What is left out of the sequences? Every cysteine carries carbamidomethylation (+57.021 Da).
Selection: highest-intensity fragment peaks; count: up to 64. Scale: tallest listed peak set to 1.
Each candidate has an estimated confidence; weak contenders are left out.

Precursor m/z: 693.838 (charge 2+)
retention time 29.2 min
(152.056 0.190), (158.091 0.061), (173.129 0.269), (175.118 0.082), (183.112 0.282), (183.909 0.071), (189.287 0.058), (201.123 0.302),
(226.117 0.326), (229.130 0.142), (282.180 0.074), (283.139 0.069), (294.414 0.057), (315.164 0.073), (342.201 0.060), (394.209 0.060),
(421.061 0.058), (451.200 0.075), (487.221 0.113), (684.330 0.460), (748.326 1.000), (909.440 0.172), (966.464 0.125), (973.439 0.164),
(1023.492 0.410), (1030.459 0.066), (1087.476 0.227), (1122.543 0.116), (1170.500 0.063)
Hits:
#1 VTVGGPQPAEM[+15.9949]ER	high
Modified residues: oxidation on M11 | Molecular formula: C57H95N17O21S | Theoretical neutral mass: 1385.6609 Da | Bond coverage: 7 of 12 | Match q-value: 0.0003 | From protein: argininosuccinate lyase (argH, Q1LEA9) | Residues: 457-469 | Protein's organism: Cupriavidus metallidurans | Observed mass: 1385.661 Da | Residues whose order the peaks leave open: V1-T2, P6-Q7, P8-E10, M11-E12
Fragment assignments: 158.091 (y1-NH3), 173.129 (a2), 175.118 (y1), 183.112 (b2-H2O), 201.123 (b2), 226.117 (internal PQ), 282.180 (b3-H2O), 283.139 (internal GPQ), 315.164 (internal TVGG), 394.209 (internal PQPA), 451.200 (y3), 487.221 (y8^2+), 684.330 (y6-CH4SO), 748.326 (y6), 909.440 (y8-CH4SO), 966.464 (y9-CH4SO), 973.439 (y8), 1030.459 (y9), 1087.476 (y10), 1122.543 (y11-CH4SO)

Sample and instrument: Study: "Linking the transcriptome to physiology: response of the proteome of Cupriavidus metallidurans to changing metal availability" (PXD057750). Species of origin: Cupriavidus metallidurans CH34. Sample details: medium: Tris-buffered mineral salt medium with sodium gluconate. Digestion enzyme: trypsin. The measurements used Orbitrap Exploris 480 as the mass spectrometer and HCD for fragmentation.